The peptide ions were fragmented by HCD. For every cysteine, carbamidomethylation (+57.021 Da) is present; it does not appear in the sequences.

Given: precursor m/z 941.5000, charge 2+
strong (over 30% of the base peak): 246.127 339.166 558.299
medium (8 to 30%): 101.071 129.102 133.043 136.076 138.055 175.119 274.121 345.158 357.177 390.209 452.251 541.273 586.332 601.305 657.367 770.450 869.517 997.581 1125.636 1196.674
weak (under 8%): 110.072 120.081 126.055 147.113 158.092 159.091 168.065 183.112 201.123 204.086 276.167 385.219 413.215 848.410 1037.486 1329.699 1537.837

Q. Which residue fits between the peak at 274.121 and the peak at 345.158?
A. Between the peaks lies a gap of 71.037, matching alanine (A), for which the residue mass is 71.037.

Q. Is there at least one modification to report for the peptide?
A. No, none to report.

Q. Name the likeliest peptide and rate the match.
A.
1. CLAGGGGLAQQVLVPAGSAR: firm

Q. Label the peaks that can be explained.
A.
m/z 101.071: imm Q
m/z 133.043: a1+
m/z 158.092: y1-NH3+
m/z 175.119: y1+
m/z 246.127: a2+
m/z 274.121: b2+
m/z 345.158: b3+
m/z 390.209: y4+
m/z 541.273: y6-NH3+
m/z 558.299: y6+
m/z 657.367: y7+
m/z 770.450: y8+
m/z 869.517: y9+
m/z 997.581: y10+
m/z 1125.636: y11+
m/z 1196.674: y12+
m/z 1537.837: y17+

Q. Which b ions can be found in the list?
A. b2 and b3.

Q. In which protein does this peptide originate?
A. Complement C4-A (C4A, P0C0L4), residues 876 to 895 (shared; other genes: 1).

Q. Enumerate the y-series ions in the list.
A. y1, y4, y6, y7, y8, y9, y10, y11, y12 and y17.